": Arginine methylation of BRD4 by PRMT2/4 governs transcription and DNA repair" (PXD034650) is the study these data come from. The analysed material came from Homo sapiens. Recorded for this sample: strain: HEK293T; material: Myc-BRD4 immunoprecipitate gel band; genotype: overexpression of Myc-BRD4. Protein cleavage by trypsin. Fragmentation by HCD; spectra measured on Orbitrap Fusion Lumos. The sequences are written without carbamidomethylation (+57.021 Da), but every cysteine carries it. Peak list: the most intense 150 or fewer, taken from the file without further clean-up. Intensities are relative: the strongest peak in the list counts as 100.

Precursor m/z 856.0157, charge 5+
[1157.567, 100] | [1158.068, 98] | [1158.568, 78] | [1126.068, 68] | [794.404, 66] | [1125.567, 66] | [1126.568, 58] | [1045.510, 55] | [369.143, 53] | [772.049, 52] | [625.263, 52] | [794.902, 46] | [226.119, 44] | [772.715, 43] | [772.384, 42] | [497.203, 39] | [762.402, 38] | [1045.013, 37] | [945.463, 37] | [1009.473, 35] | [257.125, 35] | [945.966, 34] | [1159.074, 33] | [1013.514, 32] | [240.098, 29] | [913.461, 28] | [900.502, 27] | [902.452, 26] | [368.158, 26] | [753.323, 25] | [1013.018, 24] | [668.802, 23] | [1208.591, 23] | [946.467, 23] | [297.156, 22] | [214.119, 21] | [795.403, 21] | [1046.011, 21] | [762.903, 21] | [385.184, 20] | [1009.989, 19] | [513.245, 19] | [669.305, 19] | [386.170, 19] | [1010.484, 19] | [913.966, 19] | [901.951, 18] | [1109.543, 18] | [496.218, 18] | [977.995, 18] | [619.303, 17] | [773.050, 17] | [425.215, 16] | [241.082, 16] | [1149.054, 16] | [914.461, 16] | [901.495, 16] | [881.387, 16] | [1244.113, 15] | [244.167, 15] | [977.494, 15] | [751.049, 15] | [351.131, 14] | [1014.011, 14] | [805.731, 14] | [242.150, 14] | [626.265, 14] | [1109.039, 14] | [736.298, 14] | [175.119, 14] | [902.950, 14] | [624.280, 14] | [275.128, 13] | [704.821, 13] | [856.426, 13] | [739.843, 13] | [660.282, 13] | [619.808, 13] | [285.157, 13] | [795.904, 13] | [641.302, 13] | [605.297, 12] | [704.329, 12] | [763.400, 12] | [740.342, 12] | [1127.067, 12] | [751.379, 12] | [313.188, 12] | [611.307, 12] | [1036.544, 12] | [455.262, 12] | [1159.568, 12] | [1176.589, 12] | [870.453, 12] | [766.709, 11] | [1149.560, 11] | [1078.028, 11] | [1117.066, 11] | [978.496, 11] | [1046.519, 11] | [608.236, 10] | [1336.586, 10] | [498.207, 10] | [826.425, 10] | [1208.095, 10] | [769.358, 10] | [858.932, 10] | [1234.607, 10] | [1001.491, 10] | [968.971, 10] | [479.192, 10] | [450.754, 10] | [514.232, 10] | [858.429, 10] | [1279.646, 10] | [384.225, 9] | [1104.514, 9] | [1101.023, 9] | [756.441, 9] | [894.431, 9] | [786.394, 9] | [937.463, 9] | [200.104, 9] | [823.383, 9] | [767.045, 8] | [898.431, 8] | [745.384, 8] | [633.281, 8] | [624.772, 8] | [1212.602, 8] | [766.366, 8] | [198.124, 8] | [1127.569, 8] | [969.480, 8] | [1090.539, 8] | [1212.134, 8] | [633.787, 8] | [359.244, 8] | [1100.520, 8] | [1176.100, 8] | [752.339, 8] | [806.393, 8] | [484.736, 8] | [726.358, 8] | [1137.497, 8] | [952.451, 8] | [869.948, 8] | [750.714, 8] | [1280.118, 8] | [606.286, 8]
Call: [-17.0265]-QEQQQQQQQQAAAVAAAATPQAQSSQPQSM[+15.9949]LDQQRELAR - confident, 99%
Formula: C173H283N59O66S
Intensity explained: 72%
Backbone bonds with an ion: 19 of 38
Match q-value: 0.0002
Protein: Bromodomain-containing protein 4 (BRD4, O60885)
Position in protein: 1291-1329
Organism: Homo sapiens
Observed mass: 4275.042 Da
Stretches of unproven order: Q1-E2, Q10-A11, A12-A18, A22-Q23, P27-D32, Q33-E36, L37-A38
Peaks accounted for: 175.12 y1, 359.24 y3, 900.50 y7, 450.75 y7(2+), 794.40 y13(2+), 858.43 y14(2+), 901.95 y15(2+), 945.46 y16(2+), 1045.01 y18(2+), 1109.04 y19(2+), 1157.57 y20(2+), 772.05 y20(3+), 1208.10 y21(2+), 805.73 y21(3+), 241.08 b2, 369.14 b3, 497.20 b4, 625.26 b5, 753.32 b6, 881.39 b7, 1137.50 b9, 1336.59 b11, 762.40 y13-CH4SO(2+), 869.95 y15-CH4SO(2+), 913.46 y16-CH4SO(2+), 1013.02 y18-CH4SO(2+), 1100.52 y19-NH3(2+), 1125.57 y20-CH4SO(2+), 1149.05 y20-NH3(2+), 1176.10 y21-CH4SO(2+), 1234.61 y22-H2O(2+), 351.13 b3-H2O, 479.19 b4-H2O, 608.24 b5-NH3, 736.30 b6-NH3, 198.12 internal-PQ-CO, 200.10 internal-QA, 214.12 internal-AAA, 226.12 internal-PQ, 242.15 internal-AAV, 257.13 internal-QQ, 285.16 internal-AAAA, 297.16 internal-PQA, 313.19 internal-AAAV, 368.16 internal-EQQ-H2O, 385.18 internal-QQQ, 386.17 internal-EQQ, 425.22 internal-PQAQ, 513.25 internal-QQQQ, 514.23 internal-EQQQ, 498.21 b4 iso1, 626.27 b5 iso1, 762.90 y13-CH4SO(2+) iso1, 763.40 y13-CH4SO(2+) iso2, 772.38 y20(3+) iso1, 772.72 y20(3+) iso2, 773.05 y20(3+) iso3, 794.90 y13(2+) iso1, 795.40 y13(2+) iso2, 795.90 y13(2+) iso3, 858.93 y14(2+) iso1, 870.45 y15-CH4SO(2+) iso1, 902.45 y15(2+) iso1, 902.95 y15(2+) iso2, 913.97 y16-CH4SO(2+) iso1, 914.46 y16-CH4SO(2+) iso2, 945.97 y16(2+) iso1, 946.47 y16(2+) iso2, 1013.51 y18-CH4SO(2+) iso1, 1014.01 y18-CH4SO(2+) iso2, 1045.51 y18(2+) iso1, 1046.01 y18(2+) iso2, 1046.52 y18(2+) iso3, 1101.02 y19-NH3(2+) iso1, 1109.54 y19(2+) iso1, 1126.07 y20-CH4SO(2+) iso1, 1126.57 y20-CH4SO(2+) iso2, 1127.07 y20-CH4SO(2+) iso3, 1149.56 y20-NH3(2+) iso1, 1158.07 y20(2+) iso1, 1158.57 y20(2+) iso2, 1159.07 y20(2+) iso3, 1208.59 y21(2+) iso1